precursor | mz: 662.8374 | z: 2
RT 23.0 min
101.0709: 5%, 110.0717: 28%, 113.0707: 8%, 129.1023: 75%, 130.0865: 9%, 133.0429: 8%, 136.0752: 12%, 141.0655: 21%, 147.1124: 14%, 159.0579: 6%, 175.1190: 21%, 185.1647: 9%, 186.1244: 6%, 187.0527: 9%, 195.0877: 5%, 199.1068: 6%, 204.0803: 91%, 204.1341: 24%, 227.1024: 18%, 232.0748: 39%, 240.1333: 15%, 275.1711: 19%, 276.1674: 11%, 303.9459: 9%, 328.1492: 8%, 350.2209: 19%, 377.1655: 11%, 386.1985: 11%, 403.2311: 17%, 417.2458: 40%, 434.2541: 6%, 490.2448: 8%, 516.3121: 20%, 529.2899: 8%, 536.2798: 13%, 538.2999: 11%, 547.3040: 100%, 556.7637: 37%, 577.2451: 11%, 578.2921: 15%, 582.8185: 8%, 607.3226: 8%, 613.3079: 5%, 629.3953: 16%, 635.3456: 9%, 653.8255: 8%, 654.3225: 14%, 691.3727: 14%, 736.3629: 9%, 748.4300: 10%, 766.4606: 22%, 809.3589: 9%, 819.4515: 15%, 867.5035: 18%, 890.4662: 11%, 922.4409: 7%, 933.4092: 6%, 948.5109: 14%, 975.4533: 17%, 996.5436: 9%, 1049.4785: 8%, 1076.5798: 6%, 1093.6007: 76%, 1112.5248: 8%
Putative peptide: C[Carbamidomethyl]APETHLIQAGK (99%)
Modified residues: carbamidomethylation on C1 | Intensity explained: 65% | Cleavages seen: 11 of 11 | Protein: Ryanodine receptor 1 (Ryr1, E9PZQ0) | Organism: Mus musculus | Measured neutral mass: 1323.660 Da
Interpreted peaks: 101.07 = Q immonium, 110.07 = H immonium, 129.10 = y1-H2O, 130.09 = y1-NH3, 133.04 = a1, 147.11 = y1, 186.12 = y2-H2O, 199.11 = int PE-CO, 204.08 = a2, 204.13 = y2, 227.10 = int PE, 232.07 = b2, 275.17 = y3, 328.15 = int PET, 386.20 = y4-NH3, 403.23 = y4, 434.25 = y8++, 516.31 = y5, 538.30 = y10-H2O++, 547.30 = y10++, 578.29 = int PETHL, 582.82 = y11++, 629.40 = y6, 653.83 = parent-H2O++, 654.32 = parent-NH3++, 691.37 = int PETHLI, 766.46 = y7, 809.36 = b7, 867.50 = y8, 922.44 = b8, 996.54 = y9, 1076.58 = y10-NH3, 1093.60 = y10
Apparently also in the isolation window: VLHGEVIAEKDD (2+, m/z 662.84): 350.22 = b3, 377.17 = y3, 536.28 = b5, 577.25 = y5, 635.35 = b6, 748.43 = b7, 948.51 = b9, 1112.52 = y10

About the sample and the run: The sample was prepared from Mus musculus. Digested with trypsin. Which instrument and fragmentation? Q Exactive HF and HCD.